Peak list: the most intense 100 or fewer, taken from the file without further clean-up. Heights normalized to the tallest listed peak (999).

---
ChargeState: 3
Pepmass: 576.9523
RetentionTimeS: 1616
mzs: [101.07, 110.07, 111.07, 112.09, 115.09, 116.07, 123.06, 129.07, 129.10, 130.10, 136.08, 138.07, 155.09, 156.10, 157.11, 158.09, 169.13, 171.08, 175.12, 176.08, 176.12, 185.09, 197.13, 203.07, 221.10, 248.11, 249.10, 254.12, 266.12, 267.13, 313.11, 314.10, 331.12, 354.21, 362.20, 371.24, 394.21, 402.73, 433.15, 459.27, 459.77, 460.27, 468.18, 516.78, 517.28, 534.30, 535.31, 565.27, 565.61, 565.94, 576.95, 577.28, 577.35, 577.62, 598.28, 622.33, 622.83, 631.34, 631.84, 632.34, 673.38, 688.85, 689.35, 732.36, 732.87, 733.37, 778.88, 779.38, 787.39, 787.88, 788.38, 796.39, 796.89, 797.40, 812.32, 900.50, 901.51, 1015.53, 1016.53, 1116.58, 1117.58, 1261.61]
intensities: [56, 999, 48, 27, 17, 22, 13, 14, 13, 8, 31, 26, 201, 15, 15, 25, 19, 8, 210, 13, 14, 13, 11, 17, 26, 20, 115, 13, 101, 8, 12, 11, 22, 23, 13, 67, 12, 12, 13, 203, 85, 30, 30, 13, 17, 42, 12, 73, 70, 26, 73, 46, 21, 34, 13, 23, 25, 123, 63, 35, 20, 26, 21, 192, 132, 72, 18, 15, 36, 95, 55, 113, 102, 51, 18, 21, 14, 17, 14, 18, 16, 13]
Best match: HQSDQTDLNRYPVR (0.99)
Calculated monoisotopic mass: 1727.8339 Da
Share of listed intensity explained: 85%
Backbone bonds with an ion: 10 of 13
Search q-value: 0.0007
Source protein: Phycocyanin linker protein 9K (Synpcc7942_1051, Q31PD8)
Observed mass: 1727.835 Da
Marked peaks: 110.07 [imm(H)], 175.12 [y1], 459.27 [y7++], 732.36 [y12++], 732.87 [y12++ M+1], 631.34 [y10++], 249.10 [b2-NH3], 796.39 [y13++], 796.89 [y13++ M+1], 266.12 [b2], 787.88 [y13-NH3++], 459.77 [y7++ M+1], 576.95 [prec+++], 733.37 [y12++ M+2], 371.24 [y3], 631.84 [y10++ M+1], 101.07 [imm(Q)], 788.38 [y13-NH3++ M+1], 797.40 [y13++ M+2], 111.07 [imm(H) M+1], 577.28 [prec+++ M+1], 534.30 [y4], 787.39 [y13-H2O++], 632.34 [y10++ M+2], 577.62 [prec+++ M+2], 136.08 [imm(Y)], 468.18 [b4], 460.27 [y7++ M+2], 112.09 [imm(R-NH3)], 688.85 [y11++], 622.83 [y10-NH3++], 158.09 [y1-NH3], 622.33 [y10-H2O++], 354.21 [y3-NH3], 331.12 [int. QSD], 689.35 [y11++ M+1], 900.50 [y7-NH3], 248.11 [b2-H2O], 673.38 [y5-NH3], 169.13 [int. PV-CO], 812.32 [b7], 1116.58 [y9-NH3], 203.07 [int. SD], 517.28 [y4-NH3], 1015.53 [y8-NH3], 1117.58 [y9-NH3 M+1], 157.11 [y1-H2O], 1016.53 [y8-NH3 M+1], 176.12 [y1 M+1], 901.51 [y7-NH3 M+1], 516.78 [y8++], 598.28 [b10++], 402.73 [y6++], 535.31 [y4 M+1], 394.21 [y6-NH3++], 313.11 [int. QSD-H2O], 197.13 [int. PV], 267.13 [b2 M+1]

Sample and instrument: Species sampled: Synechococcus elongatus PCC 7942 = FACHB-805. Conditions of this sample: strain: PCC 7942; material: isolated thylakoid membranes; genotype: wild type; medium: BG11; treatment: growth light (40 µmol photons m-2 s-1); time: 14 days. Digestion was done with trypsin. Tandem mass spectra were obtained on Q Exactive.